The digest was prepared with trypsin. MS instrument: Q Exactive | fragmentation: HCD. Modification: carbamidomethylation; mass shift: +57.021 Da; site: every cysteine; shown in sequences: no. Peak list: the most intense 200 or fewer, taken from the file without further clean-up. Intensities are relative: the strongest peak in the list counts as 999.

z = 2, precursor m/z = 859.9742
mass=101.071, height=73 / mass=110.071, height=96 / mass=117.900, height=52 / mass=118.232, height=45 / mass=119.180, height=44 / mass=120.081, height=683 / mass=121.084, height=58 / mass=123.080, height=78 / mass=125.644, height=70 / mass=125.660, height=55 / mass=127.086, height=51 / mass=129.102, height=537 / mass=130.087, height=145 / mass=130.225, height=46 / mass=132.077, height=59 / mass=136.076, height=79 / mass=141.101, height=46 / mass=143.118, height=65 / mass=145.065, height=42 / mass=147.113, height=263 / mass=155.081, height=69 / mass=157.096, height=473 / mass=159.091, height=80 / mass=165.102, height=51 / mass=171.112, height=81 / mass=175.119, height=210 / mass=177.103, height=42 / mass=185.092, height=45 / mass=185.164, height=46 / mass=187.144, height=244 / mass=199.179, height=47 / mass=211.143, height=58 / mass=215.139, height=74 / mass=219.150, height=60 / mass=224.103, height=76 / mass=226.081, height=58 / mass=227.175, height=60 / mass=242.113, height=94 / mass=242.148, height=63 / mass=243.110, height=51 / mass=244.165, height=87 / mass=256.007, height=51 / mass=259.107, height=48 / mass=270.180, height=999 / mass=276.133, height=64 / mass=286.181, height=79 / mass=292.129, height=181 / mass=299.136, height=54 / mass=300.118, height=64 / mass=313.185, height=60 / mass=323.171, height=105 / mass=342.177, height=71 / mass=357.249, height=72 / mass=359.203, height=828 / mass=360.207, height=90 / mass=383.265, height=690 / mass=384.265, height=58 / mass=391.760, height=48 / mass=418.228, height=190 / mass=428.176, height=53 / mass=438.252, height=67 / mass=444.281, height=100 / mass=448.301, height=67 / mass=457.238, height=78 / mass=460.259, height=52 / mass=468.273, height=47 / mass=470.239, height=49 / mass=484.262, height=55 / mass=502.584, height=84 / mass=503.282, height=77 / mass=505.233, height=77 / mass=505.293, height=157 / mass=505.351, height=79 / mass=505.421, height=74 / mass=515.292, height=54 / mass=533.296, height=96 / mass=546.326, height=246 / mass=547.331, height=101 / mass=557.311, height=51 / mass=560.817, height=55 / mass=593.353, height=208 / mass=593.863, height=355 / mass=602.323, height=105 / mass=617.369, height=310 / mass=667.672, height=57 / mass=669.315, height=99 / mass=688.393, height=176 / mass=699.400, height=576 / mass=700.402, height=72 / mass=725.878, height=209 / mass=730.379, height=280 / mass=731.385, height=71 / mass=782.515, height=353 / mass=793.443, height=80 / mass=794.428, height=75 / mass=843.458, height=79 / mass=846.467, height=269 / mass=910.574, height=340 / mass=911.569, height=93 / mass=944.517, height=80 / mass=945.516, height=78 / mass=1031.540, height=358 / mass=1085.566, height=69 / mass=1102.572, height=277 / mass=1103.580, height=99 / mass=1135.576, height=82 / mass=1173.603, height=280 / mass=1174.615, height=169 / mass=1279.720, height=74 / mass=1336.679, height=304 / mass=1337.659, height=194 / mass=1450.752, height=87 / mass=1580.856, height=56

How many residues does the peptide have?
Residues: 16.

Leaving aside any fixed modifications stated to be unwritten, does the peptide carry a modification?
Yes - carbamylation on the N-terminus.

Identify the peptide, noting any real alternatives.
(carb)-LLIYAASTLQSGVPSR (very likely, 90%)

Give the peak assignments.
101.071: Imm-Q | 129.102: a1 | 136.076: Imm-Y | 157.096: b1 | 175.119: y1 | 185.092: internal-PS | 187.144: internal-TL-CO | 199.179: internal-LI-CO | 215.139: internal-TL | 227.175: internal-LI | 242.148: internal-LQ | 270.180: b2 | 342.177: y3-NH3 | 359.203: y3 | 360.207: y3 M+1 | 383.265: b3 | 384.265: b3 M+1 | 515.292: y5 | 546.326: b4 | 547.331: b4 M+1 | 602.323: y6 | 617.369: b5 | 688.393: b6 | 730.379: y7 | 731.385: y7 M+1 | 843.458: y8 | 944.517: y9 | 945.516: y9 M+1 | 1031.540: y10 | 1085.566: y11-NH3 | 1102.572: y11 | 1103.580: y11 M+1 | 1173.603: y12 | 1174.615: y12 M+1 | 1336.679: y13

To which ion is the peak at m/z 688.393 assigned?
The annotation at m/z 688.393 is b6, which stands for the first 6 residues (LLIYAA), charge 1+.